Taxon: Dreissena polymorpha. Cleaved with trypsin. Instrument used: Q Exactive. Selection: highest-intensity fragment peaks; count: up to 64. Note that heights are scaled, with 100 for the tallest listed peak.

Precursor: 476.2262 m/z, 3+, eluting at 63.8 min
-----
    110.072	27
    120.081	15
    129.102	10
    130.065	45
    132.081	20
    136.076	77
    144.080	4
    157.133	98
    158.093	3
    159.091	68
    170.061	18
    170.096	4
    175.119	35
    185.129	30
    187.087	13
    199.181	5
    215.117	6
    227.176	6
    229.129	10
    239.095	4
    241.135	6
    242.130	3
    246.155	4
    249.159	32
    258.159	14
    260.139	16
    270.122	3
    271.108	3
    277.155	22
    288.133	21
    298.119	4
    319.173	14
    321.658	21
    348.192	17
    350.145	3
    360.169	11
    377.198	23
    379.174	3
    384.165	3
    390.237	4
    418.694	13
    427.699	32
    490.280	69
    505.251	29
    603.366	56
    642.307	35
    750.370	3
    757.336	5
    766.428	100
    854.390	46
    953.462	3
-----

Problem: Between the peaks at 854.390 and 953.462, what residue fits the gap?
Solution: Measured gap 99.072 versus residue mass 99.068: a match to valine (V).

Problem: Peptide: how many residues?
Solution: Number of residues: 11.

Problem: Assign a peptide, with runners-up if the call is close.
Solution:
  WTWVPN(deam)HWSGR | very strong

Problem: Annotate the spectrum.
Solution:
y1+ +R 175.119
y3+ +SG 319.173
y4+ +W 505.251
y5+ +H 642.307
y5++ 321.658
y6+ +N(deam) 757.336
y6++ 379.174
y7+ +P 854.390
y7++ 427.699
y8+ +V 953.462
b2+ +WT 288.133
y1-NH3+ 158.093
y2-NH3+ 215.117
y7-H2O++ 418.694
b2-H2O+ 270.122
a2+ 260.139
int. PN(deam)H 350.145
H immonium 110.072
W immonium 159.091

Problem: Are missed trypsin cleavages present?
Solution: No missed sites.

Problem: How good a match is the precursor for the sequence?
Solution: The computed m/z is 476.2265; the error is therefore -0.7 ppm.

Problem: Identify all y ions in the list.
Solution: y1, y3, y4, y5, y6, y7 and y8.

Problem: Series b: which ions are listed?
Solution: b2.